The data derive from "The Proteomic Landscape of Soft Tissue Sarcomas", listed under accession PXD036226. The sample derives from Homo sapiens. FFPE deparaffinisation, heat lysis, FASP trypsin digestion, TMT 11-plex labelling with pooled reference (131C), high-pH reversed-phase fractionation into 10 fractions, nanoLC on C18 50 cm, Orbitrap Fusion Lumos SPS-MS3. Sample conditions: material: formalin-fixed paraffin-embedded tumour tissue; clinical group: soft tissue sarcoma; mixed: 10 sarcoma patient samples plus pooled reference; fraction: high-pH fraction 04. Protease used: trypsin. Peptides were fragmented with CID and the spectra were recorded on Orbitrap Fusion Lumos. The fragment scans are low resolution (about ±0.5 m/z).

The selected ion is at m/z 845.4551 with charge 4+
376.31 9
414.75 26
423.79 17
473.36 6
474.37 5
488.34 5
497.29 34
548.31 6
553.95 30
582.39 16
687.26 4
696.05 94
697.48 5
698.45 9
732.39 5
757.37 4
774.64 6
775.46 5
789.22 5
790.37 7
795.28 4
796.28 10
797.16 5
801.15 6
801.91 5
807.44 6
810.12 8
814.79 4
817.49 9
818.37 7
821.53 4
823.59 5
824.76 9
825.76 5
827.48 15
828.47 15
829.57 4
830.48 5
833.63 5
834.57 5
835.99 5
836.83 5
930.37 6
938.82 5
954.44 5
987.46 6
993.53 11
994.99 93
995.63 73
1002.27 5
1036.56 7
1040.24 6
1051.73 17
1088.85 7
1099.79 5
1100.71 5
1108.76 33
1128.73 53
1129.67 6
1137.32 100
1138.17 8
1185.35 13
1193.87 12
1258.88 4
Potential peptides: {"(tmt)-SPPYTAFLGNLPYDVTEESIK(tmt)EFFR": "90%"}
Elemental formula: C153[13C]8H238N32[15N]2O45; Calculated mass: 3377.7589 Da; Error: +9.6 ppm; Share of listed intensity explained: 41%; Protein's organism: Homo sapiens; Neutral mass: 3377.791 Da; Order taken from the database: S1-A6, P12-R25
Annotated peaks:
423.79 b6²⁺
497.29 b7²⁺
553.95 b8²⁺
582.39 b9²⁺
757.37 b5-H2O
796.28 y18³⁺
993.53 b7
994.99 y14²⁺
1051.73 y15²⁺
1108.76 y16²⁺
1137.32 y17²⁺
1193.87 y18²⁺